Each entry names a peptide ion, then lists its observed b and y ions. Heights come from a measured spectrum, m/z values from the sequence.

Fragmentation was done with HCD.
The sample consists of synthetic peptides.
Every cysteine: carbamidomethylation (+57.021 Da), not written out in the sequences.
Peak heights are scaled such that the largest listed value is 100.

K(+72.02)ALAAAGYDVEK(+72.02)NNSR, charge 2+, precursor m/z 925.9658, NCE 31
peak 175.119 11 = y1
peak 262.151 5 = y2
peak 272.160 79 = b2
peak 385.245 100 = b3
peak 456.282 25 = b4
peak 490.237 11 = y4
peak 517.249 2 = y8^2
peak 527.319 15 = b5
peak 598.356 7 = b6
peak 655.377 3 = b7
peak 662.810 1 = y11^2
peak 690.353 20 = y5
peak 733.847 1 = y13^2
peak 738.372 1 = b13^2
peak 790.389 2 = y14^2
peak 819.396 21 = y6
peak 918.464 24 = y7
peak 933.468 2 = b9
peak 1032.536 1 = b10
peak 1033.491 29 = y8
peak 1161.579 1 = b11
peak 1196.554 19 = y9
peak 1253.576 78 = y10
peak 1324.613 64 = y11
peak 1361.695 1 = b12
peak 1395.650 60 = y12
peak 1466.687 43 = y13
peak 1475.738 1 = b13
peak 1579.771 18 = y14
peak 1589.781 1 = b14
peak 1650.808 4 = y15
peak 1676.813 1 = b15

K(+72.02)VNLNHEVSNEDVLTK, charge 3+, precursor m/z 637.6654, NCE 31
peak 147.113 34 = y1
peak 248.160 69 = y2
peak 300.192 42 = b2
peak 321.184 1 = b5^2
peak 361.245 32 = y3
peak 389.714 29 = b6^2
peak 409.716 1 = y7^2
peak 414.235 25 = b3
peak 453.232 4 = y8^2
peak 454.235 55 = b7^2
peak 460.313 29 = y4
peak 503.769 11 = b8^2
peak 527.319 14 = b4
peak 575.340 12 = y5
peak 604.307 4 = b10^2
peak 635.817 25 = y11^2
peak 641.362 18 = b5
peak 668.828 6 = b11^2
peak 692.839 22 = y12^2
peak 704.383 9 = y6
peak 726.342 30 = b12^2
peak 749.381 14 = y13^2
peak 775.876 5 = b13^2
peak 778.421 10 = b6
peak 806.402 100 = y14^2
peak 818.425 21 = y7
peak 832.418 1 = b14^2
peak 855.936 29 = y15^2
peak 882.942 6 = b15^2
peak 905.457 62 = y8
peak 907.463 9 = b7
peak 1004.526 42 = y9
peak 1006.532 6 = b8
peak 1093.564 1 = b9
peak 1133.568 20 = y10
peak 1207.607 2 = b10
peak 1270.627 8 = y11
peak 1384.670 4 = y12
peak 1451.676 3 = b12
peak 1550.745 1 = b13

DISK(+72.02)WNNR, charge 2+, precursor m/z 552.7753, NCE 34
peak 175.119 12 = y1
peak 229.118 16 = b2
peak 289.162 7 = y2
peak 316.150 2 = b3
peak 395.204 4 = y5^2
peak 403.205 21 = y3
peak 438.720 2 = y6^2
peak 516.266 1 = b4
peak 589.284 78 = y4
peak 702.346 1 = b5
peak 789.400 22 = y5
peak 876.432 100 = y6

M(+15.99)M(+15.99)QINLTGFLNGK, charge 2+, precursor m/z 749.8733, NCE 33
peak 147.113 30 = y1
peak 204.134 54 = y2
peak 295.078 100 = b2
peak 318.177 68 = y3
peak 318.179 68 = y6^2
peak 423.137 59 = b3
peak 431.261 66 = y4
peak 536.221 21 = b4
peak 578.330 15 = y5
peak 635.351 72 = y6
peak 650.264 12 = b5
peak 736.399 72 = y7
peak 763.348 14 = b6
peak 849.483 32 = y8
peak 963.526 81 = y9
peak 1076.610 42 = y10
peak 1204.668 16 = y11

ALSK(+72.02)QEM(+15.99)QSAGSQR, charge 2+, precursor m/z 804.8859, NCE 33
peak 175.119 27 = y1
peak 185.128 41 = b2
peak 272.160 8 = b3
peak 303.178 16 = y2
peak 390.210 22 = y3
peak 440.701 3 = y8^2
peak 447.231 69 = y4
peak 472.277 8 = b4
peak 518.268 52 = y5
peak 569.251 5 = y10^2
peak 600.335 5 = b5
peak 605.300 81 = y6
peak 669.309 15 = y11^2
peak 712.825 7 = y12^2
peak 729.378 7 = b6
peak 733.359 58 = y7
peak 876.413 3 = b7
peak 880.394 57 = y8
peak 1004.472 3 = b8
peak 1009.437 100 = y9
peak 1091.504 2 = b9
peak 1137.495 93 = y10
peak 1337.611 12 = y11
peak 1424.643 26 = y12

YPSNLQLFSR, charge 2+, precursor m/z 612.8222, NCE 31
peak 175.119 58 = y1
peak 261.123 23 = b2
peak 262.151 32 = y2
peak 409.219 34 = y3
peak 462.198 1 = b4
peak 522.303 25 = y4
peak 531.291 87 = y9^2
peak 575.282 15 = b5
peak 650.362 90 = y5
peak 703.341 5 = b6
peak 763.446 38 = y6
peak 877.489 29 = y7
peak 963.493 10 = b8
peak 964.521 100 = y8
peak 1050.526 1 = b9
peak 1061.574 23 = y9

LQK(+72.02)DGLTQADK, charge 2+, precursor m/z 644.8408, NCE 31
peak 147.113 41 = y1
peak 242.150 49 = b2
peak 262.140 14 = y2
peak 333.177 24 = y3
peak 442.266 26 = b3
peak 461.235 10 = y4
peak 557.293 4 = b4
peak 562.283 28 = y5
peak 588.299 1 = y10^2
peak 614.314 12 = b5
peak 727.398 5 = b6
peak 732.389 19 = y7
peak 847.416 56 = y8
peak 1047.532 100 = y9
peak 1142.569 4 = b10
peak 1175.590 5 = y10

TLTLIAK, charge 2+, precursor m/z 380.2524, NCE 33
peak 147.113 60 = y1
peak 215.139 100 = b2
peak 218.150 49 = y2
peak 331.234 26 = y3
peak 444.318 6 = y4
peak 545.366 35 = y5
peak 658.450 7 = y6

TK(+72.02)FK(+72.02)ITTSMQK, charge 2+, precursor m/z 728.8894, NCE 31
peak 147.113 73 = y1
peak 302.171 100 = b2
peak 406.212 9 = y3
peak 449.239 71 = b3
peak 493.244 11 = y4
peak 594.292 22 = y5
peak 649.356 6 = b4
peak 695.339 39 = y6
peak 808.423 30 = y7
peak 964.535 3 = b7
peak 1008.539 37 = y8
peak 1155.608 68 = y9

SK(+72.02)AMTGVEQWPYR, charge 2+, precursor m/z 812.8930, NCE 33
peak 175.119 15 = y1
peak 288.155 71 = b2
peak 338.182 5 = y2
peak 359.193 100 = b3
peak 435.235 44 = y3
peak 490.233 4 = b4
peak 591.281 1 = b5
peak 621.314 18 = y4
peak 648.302 2 = b6
peak 747.371 2 = b7
peak 749.373 21 = y5
peak 876.413 1 = b8
peak 878.416 32 = y6
peak 977.484 12 = y7
peak 1004.472 1 = b9
peak 1034.505 62 = y8
peak 1135.553 74 = y9
peak 1266.594 55 = y10
peak 1337.631 86 = y11

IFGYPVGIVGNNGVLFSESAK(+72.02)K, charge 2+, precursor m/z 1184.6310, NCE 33
peak 147.113 7 = y1
peak 261.160 60 = b2
peak 318.181 100 = b3
peak 347.229 41 = y2
peak 418.266 16 = y3
peak 481.245 7 = b4
peak 505.298 35 = y4
peak 578.297 3 = b5
peak 634.341 15 = y5
peak 721.373 58 = y6
peak 734.387 15 = b7
peak 847.471 5 = b8
peak 868.441 47 = y7
peak 944.512 9 = y18^2
peak 981.525 53 = y8
peak 1003.561 3 = b10
peak 1080.594 10 = y9
peak 1137.615 30 = y10
peak 1251.658 16 = y11
peak 1365.701 15 = y12
peak 1422.722 67 = y13
peak 1521.791 49 = y14
peak 1634.875 8 = y15
peak 1691.896 23 = y16
peak 1790.965 4 = y17
peak 1888.017 16 = y18

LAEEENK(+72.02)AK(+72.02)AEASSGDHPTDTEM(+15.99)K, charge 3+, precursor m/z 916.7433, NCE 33
peak 147.113 20 = y1
peak 185.128 84 = b2
peak 294.148 33 = y2
peak 314.171 17 = b3
peak 443.214 27 = b4
peak 524.238 34 = y4
peak 696.291 21 = y13^2
peak 796.331 69 = y15^2
peak 837.366 100 = y7
peak 886.415 36 = b7
peak 896.389 47 = y16^2
peak 931.907 62 = y17^2
peak 974.425 26 = y8
peak 1031.965 27 = y18^2
peak 1088.987 18 = y19^2
peak 1146.473 16 = y10
peak 1233.505 16 = y11
peak 1320.537 29 = y12
peak 1391.574 15 = y13
peak 1520.617 29 = y14
peak 1591.654 30 = y15

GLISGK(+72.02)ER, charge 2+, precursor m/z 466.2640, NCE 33
peak 171.113 12 = b2
peak 175.119 13 = y1
peak 284.197 2 = b3
peak 304.162 3 = y2
peak 324.669 1 = y5^2
peak 371.229 1 = b4
peak 381.211 1 = y6^2
peak 428.250 1 = b5
peak 504.278 3 = y3
peak 561.299 26 = y4
peak 648.331 100 = y5
peak 761.415 30 = y6